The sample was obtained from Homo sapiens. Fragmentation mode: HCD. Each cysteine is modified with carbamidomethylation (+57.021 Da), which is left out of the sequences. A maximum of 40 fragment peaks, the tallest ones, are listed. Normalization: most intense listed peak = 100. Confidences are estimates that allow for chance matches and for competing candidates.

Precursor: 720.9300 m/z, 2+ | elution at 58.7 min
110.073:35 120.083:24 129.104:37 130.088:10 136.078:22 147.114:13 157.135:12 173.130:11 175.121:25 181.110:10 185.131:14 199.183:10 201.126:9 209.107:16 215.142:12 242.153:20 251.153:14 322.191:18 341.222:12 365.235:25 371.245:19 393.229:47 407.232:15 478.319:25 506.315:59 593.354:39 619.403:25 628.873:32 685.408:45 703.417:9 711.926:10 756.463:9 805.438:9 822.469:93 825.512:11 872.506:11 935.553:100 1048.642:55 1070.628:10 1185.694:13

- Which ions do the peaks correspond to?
  175.121 y1 | 371.245 y3 | 685.408 y6 | 822.469 y7 | 935.553 y8 | 1048.642 y9 | 1185.694 y10 | 593.354 y10^2+ | 628.873 y11^2+ | 185.131 b2 | 393.229 b4 | 506.315 b5 | 619.403 b6 | 756.463 b7 | 1070.628 b10 | 805.438 y7-NH3 | 157.135 a2 | 365.235 a4 | 478.319 a5 | 711.926 p-H2O^2+ | 173.130 SL-CO internal | 181.110 AH-CO internal | 201.126 SL internal | 209.107 AH internal | 251.153 HL internal | 322.191 IAH internal | 110.073 imm(H)

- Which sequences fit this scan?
  #1 AIAHLIHSLNPVR [99%]

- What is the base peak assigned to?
  The signal at m/z 935.553 corresponds to y8, namely the last 8 residues (IHSLNPVR), charge 1+.

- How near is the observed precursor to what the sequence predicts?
  Theory gives m/z 720.9253; the error is then +6.5 ppm.